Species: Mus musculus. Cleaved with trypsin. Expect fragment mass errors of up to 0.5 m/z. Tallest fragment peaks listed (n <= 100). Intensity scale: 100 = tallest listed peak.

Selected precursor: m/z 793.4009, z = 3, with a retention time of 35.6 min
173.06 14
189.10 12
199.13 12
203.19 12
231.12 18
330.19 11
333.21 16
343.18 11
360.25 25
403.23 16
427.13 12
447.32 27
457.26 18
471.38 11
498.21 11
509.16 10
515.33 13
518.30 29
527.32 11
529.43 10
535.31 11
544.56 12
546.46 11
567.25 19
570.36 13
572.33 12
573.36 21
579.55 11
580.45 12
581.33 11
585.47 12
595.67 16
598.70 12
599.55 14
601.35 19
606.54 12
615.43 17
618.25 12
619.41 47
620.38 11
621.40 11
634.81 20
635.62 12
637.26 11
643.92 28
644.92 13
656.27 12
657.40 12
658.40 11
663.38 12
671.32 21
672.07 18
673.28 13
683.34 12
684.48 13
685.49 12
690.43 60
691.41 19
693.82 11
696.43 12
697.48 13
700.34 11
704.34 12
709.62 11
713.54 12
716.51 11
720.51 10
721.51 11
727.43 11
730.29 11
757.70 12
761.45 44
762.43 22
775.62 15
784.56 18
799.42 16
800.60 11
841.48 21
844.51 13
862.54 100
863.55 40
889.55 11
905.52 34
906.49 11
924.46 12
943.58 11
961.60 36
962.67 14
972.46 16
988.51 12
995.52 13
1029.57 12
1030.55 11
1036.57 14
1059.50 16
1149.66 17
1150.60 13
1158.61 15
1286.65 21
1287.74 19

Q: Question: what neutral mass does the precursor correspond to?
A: Take the m/z, subtract 1.00728, multiply what remains by 3, and you get 2377.181 Da.

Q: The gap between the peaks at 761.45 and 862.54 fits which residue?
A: The gap is 101.09, which matches threonine (T), residue mass 101.05.

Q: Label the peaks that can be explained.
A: y3 = 360.25, y4 = 447.32, b4 = 457.26, b9 2+ = 515.33, y5 = 518.30, b5 = 585.47, y6-H2O = 601.35, b11 2+ = 615.43, y6 = 619.41, y6 13C = 620.38, b12 2+ = 643.92, b6 = 684.48, y7 = 690.43, y7 13C = 691.41, b13 2+ = 709.62, y8 = 761.45, y8 13C = 762.43, b7 = 799.42, y9-H2O = 844.51, y9 = 862.54, y9 13C = 863.55, y10-H2O = 943.58, y10 = 961.60, y10 13C = 962.67, b9 = 1029.57, y12 = 1149.66, y12 13C = 1150.60, b10 = 1158.61, b12 = 1286.65, b12 13C = 1287.74

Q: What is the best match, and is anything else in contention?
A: KAEKQVDTEEAGMVTAATASNVK
Estimated confidence: 0.99
Next best: none

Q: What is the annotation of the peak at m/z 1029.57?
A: m/z 1029.57 corresponds to b9, i.e. the first 9 residues (KAEKQVDTE), charge 1+.

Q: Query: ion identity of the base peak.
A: The signal at m/z 862.54 is annotated y9: the last 9 residues (TAATASNVK), charge 1+.